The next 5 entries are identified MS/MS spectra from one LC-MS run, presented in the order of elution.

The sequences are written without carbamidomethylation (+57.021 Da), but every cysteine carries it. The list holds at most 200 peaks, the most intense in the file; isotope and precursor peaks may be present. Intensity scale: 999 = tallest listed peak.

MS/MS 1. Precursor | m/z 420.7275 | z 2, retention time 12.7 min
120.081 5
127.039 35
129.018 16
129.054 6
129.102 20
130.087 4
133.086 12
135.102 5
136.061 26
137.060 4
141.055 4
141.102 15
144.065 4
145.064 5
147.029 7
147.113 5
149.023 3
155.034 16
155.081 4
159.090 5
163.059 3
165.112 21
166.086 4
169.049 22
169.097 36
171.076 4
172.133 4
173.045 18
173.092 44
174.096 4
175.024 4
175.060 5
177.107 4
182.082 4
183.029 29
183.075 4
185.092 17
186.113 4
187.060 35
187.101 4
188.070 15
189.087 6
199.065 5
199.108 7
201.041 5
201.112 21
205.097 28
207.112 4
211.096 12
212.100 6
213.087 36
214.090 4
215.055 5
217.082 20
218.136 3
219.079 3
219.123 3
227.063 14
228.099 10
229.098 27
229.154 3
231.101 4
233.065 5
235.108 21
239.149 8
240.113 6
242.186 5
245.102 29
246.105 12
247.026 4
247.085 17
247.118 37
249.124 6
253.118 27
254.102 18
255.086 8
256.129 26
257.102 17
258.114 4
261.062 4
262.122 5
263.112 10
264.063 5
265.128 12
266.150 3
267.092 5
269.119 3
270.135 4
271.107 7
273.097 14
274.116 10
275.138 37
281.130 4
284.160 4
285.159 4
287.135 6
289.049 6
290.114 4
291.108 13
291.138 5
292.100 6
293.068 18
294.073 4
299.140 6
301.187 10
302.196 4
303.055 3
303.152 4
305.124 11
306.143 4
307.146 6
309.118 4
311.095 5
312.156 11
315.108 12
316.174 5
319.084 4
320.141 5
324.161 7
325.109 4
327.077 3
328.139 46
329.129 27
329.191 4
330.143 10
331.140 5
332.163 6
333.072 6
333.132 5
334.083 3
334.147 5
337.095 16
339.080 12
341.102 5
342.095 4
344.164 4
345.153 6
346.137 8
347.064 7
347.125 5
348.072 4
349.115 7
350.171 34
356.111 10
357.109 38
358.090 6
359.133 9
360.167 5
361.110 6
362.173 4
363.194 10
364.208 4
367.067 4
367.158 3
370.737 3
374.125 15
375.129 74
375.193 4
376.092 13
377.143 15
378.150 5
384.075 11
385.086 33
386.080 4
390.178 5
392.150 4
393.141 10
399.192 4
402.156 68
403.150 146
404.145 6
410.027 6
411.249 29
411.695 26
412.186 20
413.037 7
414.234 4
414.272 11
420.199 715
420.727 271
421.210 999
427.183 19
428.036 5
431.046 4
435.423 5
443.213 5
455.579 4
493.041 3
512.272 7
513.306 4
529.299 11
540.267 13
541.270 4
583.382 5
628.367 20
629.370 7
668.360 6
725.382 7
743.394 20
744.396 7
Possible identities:
- PDVDIKGP: probable
Calculated monoisotopic mass: 839.4389 Da | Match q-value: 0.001 | Protein: Neuroblast differentiation-associated protein AHNAK (AHNAK, Q09666) | Species: Homo sapiens | Precursor neutral mass: 839.440 Da
Annotated peaks:
155.081  y2-H2O
173.092  y2
174.096  y2 M+1
185.092  a2
213.087  b2
214.090  b2 M+1
284.160  a3
301.187  y3
312.156  b3
363.194  b7^2
414.272  y4
420.727  precursor^2
427.183  b4
512.272  y5-NH3
529.299  y5
540.267  b5
541.270  b5 M+1
628.367  y6
629.370  y6 M+1
668.360  b6
725.382  b7
743.394  y7
744.396  y7 M+1

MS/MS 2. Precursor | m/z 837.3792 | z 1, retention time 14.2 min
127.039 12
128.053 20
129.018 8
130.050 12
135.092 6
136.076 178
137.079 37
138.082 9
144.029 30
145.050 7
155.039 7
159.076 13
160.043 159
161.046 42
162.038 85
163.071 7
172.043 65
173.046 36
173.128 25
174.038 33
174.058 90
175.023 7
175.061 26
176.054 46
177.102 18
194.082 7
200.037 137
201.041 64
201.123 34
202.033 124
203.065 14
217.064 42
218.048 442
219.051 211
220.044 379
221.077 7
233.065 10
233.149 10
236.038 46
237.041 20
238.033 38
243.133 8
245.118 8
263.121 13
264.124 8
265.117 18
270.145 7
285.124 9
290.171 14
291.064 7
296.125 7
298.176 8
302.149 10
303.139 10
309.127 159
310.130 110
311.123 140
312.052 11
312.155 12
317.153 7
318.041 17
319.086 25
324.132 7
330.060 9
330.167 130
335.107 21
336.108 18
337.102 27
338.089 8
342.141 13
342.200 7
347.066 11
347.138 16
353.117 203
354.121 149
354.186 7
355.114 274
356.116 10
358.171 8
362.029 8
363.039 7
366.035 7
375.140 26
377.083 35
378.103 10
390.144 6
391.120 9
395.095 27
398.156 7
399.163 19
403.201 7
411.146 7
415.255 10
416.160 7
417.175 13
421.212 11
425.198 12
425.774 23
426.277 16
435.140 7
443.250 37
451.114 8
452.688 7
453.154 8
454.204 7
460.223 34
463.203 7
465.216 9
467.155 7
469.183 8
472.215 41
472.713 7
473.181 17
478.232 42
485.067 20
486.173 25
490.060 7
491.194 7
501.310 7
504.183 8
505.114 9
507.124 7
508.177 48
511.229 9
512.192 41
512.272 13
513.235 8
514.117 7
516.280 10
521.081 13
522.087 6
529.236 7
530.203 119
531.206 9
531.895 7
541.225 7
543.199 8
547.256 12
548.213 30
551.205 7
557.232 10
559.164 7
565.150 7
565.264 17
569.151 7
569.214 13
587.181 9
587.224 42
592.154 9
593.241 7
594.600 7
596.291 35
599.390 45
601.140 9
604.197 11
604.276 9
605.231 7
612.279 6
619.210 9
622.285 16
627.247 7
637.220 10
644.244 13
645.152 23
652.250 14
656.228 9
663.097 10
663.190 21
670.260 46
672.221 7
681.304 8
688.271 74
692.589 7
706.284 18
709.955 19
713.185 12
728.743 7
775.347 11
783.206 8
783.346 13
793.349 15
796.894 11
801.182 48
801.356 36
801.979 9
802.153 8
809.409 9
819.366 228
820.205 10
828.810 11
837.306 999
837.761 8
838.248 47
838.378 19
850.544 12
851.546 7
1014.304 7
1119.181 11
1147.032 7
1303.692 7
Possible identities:
- GGTGSGMGTL: probable
Calculated monoisotopic mass: 836.3698 Da | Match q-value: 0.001 | Precursor neutral mass: 836.372 Da
Annotated peaks:
233.149  y2
290.171  y3
342.141  b5-H2O
399.163  b6-H2O
403.201  y4-H2O
417.175  b6
421.212  y4
460.223  y5-H2O
478.232  y5
530.203  b7-H2O
531.206  b7-H2O M+1
547.256  y6-H2O
548.213  b7
565.264  y6
587.224  b8-H2O
604.276  y7-H2O
605.231  b8
622.285  y7
688.271  b9-H2O
706.284  b9
819.366  precursor-H2O

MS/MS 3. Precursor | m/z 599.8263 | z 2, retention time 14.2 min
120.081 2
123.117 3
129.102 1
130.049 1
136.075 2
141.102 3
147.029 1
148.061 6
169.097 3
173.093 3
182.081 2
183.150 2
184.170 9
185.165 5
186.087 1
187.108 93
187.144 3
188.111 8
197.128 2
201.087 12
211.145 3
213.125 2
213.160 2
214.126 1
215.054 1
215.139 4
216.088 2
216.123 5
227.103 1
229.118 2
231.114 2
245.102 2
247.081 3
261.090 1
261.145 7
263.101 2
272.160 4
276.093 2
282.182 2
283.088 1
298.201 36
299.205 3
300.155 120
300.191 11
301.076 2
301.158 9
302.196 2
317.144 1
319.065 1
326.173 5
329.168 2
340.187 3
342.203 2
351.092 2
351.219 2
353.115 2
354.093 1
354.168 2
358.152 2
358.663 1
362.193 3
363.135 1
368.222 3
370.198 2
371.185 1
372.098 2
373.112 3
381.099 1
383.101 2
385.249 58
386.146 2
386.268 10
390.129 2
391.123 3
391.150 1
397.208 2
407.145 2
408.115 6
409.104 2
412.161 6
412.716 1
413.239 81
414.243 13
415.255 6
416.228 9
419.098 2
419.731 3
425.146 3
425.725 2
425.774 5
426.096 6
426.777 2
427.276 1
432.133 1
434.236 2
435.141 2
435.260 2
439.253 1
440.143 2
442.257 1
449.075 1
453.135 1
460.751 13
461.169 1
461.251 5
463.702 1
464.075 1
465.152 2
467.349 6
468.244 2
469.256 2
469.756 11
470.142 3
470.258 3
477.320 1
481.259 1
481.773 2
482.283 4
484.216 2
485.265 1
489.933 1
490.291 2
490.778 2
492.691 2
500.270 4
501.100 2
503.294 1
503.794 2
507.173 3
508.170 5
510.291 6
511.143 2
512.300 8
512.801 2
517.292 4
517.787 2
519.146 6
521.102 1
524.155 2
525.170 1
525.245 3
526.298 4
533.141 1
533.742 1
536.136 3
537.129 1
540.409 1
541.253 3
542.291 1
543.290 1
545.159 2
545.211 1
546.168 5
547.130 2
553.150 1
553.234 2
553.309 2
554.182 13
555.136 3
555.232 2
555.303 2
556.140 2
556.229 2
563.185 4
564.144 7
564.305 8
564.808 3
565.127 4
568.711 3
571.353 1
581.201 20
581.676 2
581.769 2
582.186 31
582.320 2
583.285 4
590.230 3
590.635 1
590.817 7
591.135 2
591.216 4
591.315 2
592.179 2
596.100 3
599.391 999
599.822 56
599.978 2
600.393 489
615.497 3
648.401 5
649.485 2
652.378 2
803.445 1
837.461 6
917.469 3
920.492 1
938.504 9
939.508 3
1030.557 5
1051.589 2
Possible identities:
- APIDRVGQTIE: probable
Calculated monoisotopic mass: 1197.6354 Da | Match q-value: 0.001 | Protein: Heterogeneous nuclear ribonucleoprotein M (HNRNPM, P52272) | Location: 499-509 | Species: Homo sapiens | Precursor neutral mass: 1197.638 Da
Annotated peaks:
130.049  y1-H2O
141.102  a2
148.061  y1
169.097  b2
261.145  y2
282.182  b3
362.193  y3
397.208  b4
460.751  b9-H2O^2
461.251  b9-H2O^2 M+1
469.756  b9^2
470.258  b9^2 M+1
517.292  b10-H2O^2
517.787  b10-NH3^2
526.298  b10^2
553.309  b5
555.303  y10-H2O^2
564.305  y10^2
564.808  y10^2 M+1
590.817  precursor-H2O^2
591.315  precursor-H2O^2 M+1
599.822  precursor^2
652.378  b6
837.461  b8
917.469  y8
920.492  b9-H2O
938.504  b9
939.508  b9 M+1
1030.557  y9
1051.589  b10

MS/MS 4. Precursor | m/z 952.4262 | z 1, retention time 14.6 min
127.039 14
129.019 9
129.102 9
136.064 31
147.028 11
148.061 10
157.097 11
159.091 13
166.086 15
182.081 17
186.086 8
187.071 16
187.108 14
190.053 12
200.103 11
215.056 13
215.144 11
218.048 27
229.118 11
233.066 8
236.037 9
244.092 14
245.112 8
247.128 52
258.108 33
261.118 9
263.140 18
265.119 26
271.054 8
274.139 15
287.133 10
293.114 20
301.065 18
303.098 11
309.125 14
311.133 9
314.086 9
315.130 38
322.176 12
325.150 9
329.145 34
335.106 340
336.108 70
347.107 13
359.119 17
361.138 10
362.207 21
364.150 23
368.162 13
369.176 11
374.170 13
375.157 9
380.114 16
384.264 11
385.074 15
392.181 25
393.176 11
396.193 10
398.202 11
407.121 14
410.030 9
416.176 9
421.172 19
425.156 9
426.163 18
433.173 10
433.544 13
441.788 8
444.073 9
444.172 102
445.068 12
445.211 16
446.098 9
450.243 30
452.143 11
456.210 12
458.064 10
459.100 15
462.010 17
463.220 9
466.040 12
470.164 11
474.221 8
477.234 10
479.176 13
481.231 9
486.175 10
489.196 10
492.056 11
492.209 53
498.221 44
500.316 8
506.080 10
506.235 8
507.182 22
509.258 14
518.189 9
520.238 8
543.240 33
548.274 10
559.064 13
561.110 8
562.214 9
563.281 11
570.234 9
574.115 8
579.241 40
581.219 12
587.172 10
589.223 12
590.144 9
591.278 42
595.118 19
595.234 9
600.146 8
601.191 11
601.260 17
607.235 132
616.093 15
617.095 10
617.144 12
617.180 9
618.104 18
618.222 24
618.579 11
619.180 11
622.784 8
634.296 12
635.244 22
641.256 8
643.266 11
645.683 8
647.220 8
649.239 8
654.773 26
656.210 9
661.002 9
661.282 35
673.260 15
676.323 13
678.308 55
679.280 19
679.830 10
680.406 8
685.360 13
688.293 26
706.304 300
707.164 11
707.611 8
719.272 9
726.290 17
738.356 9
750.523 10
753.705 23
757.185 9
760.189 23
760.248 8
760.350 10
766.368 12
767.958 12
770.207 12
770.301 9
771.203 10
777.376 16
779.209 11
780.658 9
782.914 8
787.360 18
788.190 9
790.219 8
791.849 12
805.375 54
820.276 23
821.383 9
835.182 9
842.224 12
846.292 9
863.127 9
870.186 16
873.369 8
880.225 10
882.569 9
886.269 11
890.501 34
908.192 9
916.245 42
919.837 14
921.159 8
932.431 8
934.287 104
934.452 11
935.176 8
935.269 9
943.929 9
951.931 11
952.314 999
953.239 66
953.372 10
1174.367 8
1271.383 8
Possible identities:
- DAGAEYVVE: confident
Calculated monoisotopic mass: 951.4185 Da | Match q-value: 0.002 | Protein: Glyceraldehyde-3-phosphate dehydrogenase (GAPDH, P04406) | Location: 89-97 | Species: Homo sapiens | Precursor neutral mass: 951.419 Da
Annotated peaks:
148.061  y1
187.071  b2
200.103  internal AGA
229.118  y2-H2O
244.092  b3
247.128  y2
258.108  internal GAE
287.133  a4
315.130  b4
329.145  internal AGAE
362.207  internal YVV
364.150  internal AEY
374.170  internal EYV-H2O
392.181  internal EYV
416.176  a5
421.172  internal GAEY
426.163  b5-H2O
444.172  b5
463.220  internal AEYV
509.258  y4
579.241  a6
589.223  b6-H2O
607.235  b6
678.308  a7
688.293  b7-H2O
706.304  b7
766.368  y7
777.376  a8
787.360  b8-H2O
805.375  b8

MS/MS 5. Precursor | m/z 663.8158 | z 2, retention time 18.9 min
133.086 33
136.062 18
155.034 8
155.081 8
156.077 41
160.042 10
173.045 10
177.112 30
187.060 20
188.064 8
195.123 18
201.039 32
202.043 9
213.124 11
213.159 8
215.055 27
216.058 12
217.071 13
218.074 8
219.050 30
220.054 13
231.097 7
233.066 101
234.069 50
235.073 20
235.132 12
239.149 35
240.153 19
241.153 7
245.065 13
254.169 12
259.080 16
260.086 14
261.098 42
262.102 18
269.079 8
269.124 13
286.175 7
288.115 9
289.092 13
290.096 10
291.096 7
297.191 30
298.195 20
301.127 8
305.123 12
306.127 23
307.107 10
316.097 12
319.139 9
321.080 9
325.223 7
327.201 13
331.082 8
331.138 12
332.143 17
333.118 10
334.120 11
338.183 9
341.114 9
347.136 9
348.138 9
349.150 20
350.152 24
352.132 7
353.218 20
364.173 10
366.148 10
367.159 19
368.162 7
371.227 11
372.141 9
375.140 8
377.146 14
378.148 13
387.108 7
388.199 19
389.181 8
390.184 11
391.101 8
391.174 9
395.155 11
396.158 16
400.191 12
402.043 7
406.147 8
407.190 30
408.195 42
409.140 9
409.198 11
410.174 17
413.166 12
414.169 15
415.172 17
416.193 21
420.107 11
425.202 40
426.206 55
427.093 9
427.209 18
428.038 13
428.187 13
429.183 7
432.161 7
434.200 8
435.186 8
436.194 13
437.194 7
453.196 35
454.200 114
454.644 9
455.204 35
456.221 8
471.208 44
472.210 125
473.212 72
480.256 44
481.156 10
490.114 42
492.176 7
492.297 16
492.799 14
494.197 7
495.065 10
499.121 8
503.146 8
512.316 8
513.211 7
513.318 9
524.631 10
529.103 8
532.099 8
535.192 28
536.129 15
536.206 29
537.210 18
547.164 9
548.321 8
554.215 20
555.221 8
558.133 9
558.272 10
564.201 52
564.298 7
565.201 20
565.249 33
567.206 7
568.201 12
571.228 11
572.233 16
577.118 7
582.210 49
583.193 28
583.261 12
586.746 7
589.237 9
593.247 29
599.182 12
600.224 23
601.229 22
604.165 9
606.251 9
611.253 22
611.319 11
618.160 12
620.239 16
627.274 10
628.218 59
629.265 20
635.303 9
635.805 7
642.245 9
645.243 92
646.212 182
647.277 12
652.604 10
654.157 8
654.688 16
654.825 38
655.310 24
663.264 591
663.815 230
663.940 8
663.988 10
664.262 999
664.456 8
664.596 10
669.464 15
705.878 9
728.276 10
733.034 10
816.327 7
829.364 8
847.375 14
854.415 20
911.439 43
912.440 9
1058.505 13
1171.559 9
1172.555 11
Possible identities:
- GPGGFGPGGYPGGIH: probable
Calculated monoisotopic mass: 1325.6153 Da | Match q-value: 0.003 | Protein: Keratin, type II cytoskeletal 2 epidermal (KRT2, P35908) | Location: 137-151 | Species: Homo sapiens | Precursor neutral mass: 1325.617 Da
Annotated peaks:
155.081  b2
156.077  y1
269.124  b4
388.199  a5
416.193  b5
456.221  y10^2
480.256  y5
558.272  y12^2
635.303  y14^2
635.805  y14^2 M+1
663.815  precursor^2
829.364  b10-H2O
847.375  b10
854.415  y9
911.439  y10
912.440  y10 M+1
1058.505  y11
1171.559  b14
1172.555  y13

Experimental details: Taxonomy: Homo sapiens. The sample: strain: A375; material: melanoma cells; genotype: wild type; extract: MHC class I immunopeptides (mild acid elution); method: Orbitrap Astral, data dependent acquisition. Digestion: none; peptides measured without protease treatment. Tandem mass spectra were obtained by HCD.